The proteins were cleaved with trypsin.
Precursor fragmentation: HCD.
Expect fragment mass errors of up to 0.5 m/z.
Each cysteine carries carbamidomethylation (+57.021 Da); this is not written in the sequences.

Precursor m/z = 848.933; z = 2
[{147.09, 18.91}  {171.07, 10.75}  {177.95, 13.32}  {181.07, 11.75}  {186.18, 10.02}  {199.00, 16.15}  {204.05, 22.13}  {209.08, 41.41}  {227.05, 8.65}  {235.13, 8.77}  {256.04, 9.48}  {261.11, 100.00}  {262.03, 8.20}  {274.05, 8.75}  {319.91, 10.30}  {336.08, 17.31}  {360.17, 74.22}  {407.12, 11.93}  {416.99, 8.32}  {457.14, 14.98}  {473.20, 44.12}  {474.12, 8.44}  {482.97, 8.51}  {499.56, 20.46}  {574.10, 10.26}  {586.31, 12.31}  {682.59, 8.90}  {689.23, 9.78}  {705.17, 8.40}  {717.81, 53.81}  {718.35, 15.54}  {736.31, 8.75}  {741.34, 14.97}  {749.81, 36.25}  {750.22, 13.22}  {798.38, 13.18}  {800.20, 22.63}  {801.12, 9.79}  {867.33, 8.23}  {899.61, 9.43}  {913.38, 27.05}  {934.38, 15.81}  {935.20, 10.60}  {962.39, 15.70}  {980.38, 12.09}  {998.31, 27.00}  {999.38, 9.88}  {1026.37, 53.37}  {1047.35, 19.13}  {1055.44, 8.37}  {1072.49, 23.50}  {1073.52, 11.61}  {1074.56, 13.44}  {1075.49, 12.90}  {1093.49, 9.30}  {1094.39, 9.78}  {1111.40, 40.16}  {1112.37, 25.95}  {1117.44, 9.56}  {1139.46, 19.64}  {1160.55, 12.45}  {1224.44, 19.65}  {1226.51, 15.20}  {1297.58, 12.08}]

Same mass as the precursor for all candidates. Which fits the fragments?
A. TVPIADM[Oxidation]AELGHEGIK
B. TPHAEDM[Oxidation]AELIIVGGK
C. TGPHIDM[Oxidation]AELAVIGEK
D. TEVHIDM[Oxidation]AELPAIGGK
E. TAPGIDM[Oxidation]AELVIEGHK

Answer: B

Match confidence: 99%
Ions assigned:
147.09 y_1
204.05 y_2
261.11 y_3
360.17 y_4
473.20 y_5
586.31 y_6
899.61 y_9
749.81 y_14++
199.00 b_2
336.08 b_3
407.12 b_4
998.31 b_9
1111.40 b_10
1224.44 b_11
181.07 b_2-H2O
980.38 b_9-H2O
171.07 a_2
798.38 b_7 or y_15++
474.12 y_5 isotope
999.38 b_9 isotope
1112.37 b_10 isotope